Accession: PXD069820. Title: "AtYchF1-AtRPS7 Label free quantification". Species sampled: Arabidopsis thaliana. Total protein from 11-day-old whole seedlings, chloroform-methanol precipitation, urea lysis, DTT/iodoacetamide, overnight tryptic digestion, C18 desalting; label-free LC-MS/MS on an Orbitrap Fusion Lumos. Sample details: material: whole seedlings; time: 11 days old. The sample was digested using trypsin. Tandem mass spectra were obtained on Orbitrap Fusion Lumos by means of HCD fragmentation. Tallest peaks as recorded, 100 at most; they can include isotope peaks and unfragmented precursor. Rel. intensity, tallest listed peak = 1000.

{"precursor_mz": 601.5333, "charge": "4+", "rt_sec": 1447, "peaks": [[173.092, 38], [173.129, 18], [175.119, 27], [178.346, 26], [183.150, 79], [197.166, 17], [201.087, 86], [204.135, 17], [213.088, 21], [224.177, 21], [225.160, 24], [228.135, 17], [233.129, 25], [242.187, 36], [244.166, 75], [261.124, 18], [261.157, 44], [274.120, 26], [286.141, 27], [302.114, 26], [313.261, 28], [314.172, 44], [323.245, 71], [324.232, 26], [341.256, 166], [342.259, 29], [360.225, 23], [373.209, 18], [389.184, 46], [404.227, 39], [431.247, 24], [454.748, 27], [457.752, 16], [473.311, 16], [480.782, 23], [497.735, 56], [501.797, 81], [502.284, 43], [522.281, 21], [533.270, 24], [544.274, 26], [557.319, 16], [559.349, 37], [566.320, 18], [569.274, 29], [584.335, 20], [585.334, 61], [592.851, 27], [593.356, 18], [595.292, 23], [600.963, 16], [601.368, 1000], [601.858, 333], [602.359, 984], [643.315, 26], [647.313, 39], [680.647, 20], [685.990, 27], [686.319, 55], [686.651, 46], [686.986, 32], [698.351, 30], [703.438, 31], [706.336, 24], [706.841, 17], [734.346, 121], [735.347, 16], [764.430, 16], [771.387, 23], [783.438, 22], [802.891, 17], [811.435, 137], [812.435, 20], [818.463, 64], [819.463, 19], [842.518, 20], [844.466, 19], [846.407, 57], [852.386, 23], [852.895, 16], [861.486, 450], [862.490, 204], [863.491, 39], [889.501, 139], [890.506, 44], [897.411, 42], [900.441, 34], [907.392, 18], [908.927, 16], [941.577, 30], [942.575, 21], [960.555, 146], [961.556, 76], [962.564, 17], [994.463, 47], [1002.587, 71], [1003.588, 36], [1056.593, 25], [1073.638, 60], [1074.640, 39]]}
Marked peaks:
244.166 → y2
373.209 → y3
706.336 → y12++
852.386 → y14++
908.927 → y15++
569.274 → y19++++
213.088 → b2-H2O
846.407 → b7-NH3
706.841 → y12++ 13C
852.895 → y14++ 13C
First choice: ETVQELYEHSAEYEGKHEPK
Match confidence: 0.90
Modifications: none; Calculated monoisotopic mass: 2402.1026 Da; Mass error: +0.6 ppm; Measured neutral mass: 2402.104 Da; Stretches of unproven order: T2-E5, Y7-E8, H9-H17, P19-K20
Another precursor seems to contribute: KLVPYQIVNK, 2+, precursor 601.37. Ions: b2 242.187, y2 261.157, b3 341.256, y3 360.225, y4 473.311, b5 601.368, y6 764.430, b7 842.518, y7 861.486, y8 960.555, y9 1073.638